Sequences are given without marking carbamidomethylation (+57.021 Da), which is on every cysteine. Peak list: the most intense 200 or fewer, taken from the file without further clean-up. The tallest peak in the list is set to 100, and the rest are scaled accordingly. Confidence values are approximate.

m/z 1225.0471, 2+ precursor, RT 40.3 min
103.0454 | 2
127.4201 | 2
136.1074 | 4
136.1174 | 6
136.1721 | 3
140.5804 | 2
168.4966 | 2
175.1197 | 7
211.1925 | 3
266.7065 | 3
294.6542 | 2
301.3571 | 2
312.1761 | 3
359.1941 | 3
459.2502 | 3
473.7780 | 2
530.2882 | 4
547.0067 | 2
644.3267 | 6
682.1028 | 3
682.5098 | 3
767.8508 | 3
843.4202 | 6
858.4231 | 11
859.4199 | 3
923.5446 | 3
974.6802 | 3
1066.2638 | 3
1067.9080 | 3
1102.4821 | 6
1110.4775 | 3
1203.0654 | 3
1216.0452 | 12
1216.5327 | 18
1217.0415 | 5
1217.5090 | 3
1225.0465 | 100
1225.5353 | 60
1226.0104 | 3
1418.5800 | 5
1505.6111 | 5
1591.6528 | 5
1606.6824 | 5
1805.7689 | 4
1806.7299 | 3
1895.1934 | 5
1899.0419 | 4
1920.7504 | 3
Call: TKEVADAQTSSNDEDGAAEAFHR
Confidence: very high
Mods: none | Molecular formula: C99H153N31O42 | Calculated monoisotopic mass: 2448.0789 Da | Matched intensity: 54% | Cleavages seen: 13 of 22 | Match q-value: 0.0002 | Neutral mass: 2448.080 Da | Order not fixed by the main ion series: T1-K2, V4-D6, A7-Q8, S11-N12, E14-D15, G16-E19
Peaks accounted for: y1 (175.12) | y2 (312.18) | y3 (459.25) | y4 (530.29) | y8 (858.42) | y10 (1102.48) | y11 (1217.51) | y13 (1418.58) | y14 (1505.61) | y15 (1606.68) | y17 (1805.77) | y21++ (1110.48) | b3 (359.19) | b6 (644.33) | b8 (843.42) | b15 (1591.65) | precursor-H2O++ (1216.05) | precursor++ (1225.05) | y8 M+1 (859.42)

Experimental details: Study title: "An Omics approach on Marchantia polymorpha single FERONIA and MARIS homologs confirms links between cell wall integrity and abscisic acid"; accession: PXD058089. Taxonomy: Marchantia polymorpha. Sample details: run type: fraction series; material: thallus with rhizoids; pooled conditions: Tak-1, Tak-2, Mpfer-1, Mpmri-1; extract: strong cation exchange fractionation; fraction: SCX fraction 7. Enzyme: trypsin. Fragmentation by HCD; spectra measured on Q Exactive Plus.